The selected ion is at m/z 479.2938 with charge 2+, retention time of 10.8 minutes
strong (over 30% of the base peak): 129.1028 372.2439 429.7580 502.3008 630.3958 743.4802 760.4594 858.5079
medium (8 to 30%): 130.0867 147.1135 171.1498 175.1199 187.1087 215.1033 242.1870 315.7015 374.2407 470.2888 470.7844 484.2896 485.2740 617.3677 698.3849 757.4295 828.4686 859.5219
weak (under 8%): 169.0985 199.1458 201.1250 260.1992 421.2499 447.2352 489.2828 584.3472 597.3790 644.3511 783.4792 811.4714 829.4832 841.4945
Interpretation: VDLKQNIK
Posterior probability: 0.99
Elemental formula: C42H76N12O13; Theoretical neutral mass: 956.5655 Da; Precursor error: +7.9 ppm; Bonds covered: 7 of 7; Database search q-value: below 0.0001; Protein: Uncharacterized protein (MMP0373, Q6M098); Location: 20-27; Residues the ladder does not order: none
Ions assigned: y1-H2O = 129.1028, y1-NH3 = 130.0867, y1 = 147.1135, a2 = 187.1087, b2 = 215.1033, y2-H2O = 242.1870, y2 = 260.1992, y5++ = 315.7015, y6++ = 372.2439, y3 = 374.2407, y7++ = 429.7580, parent-H2O++ = 470.2888, y4-H2O = 484.2896, y4-NH3 = 485.2740, y4 = 502.3008, b5 = 584.3472, y5 = 630.3958, b6 = 698.3849, y6 = 743.4802, a7 = 783.4792, b7 = 811.4714, y7 = 858.5079

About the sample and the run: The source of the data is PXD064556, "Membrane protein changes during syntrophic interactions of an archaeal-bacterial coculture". The study's record names Nitratidesulfovibrio vulgaris str. Hildenborough and Methanococcus maripaludis S2. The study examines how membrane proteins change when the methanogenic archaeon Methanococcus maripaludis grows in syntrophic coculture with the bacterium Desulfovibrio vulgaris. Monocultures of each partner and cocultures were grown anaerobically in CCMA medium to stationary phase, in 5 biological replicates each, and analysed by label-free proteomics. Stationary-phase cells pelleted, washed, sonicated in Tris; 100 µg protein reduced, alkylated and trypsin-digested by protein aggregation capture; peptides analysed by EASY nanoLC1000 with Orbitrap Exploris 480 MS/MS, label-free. Recorded for this sample: material: whole cells; medium: CCMA medium, anaerobic, 37 °C; time: stationary phase. Digested with trypsin. How were the spectra acquired? On Orbitrap Exploris 480, using HCD.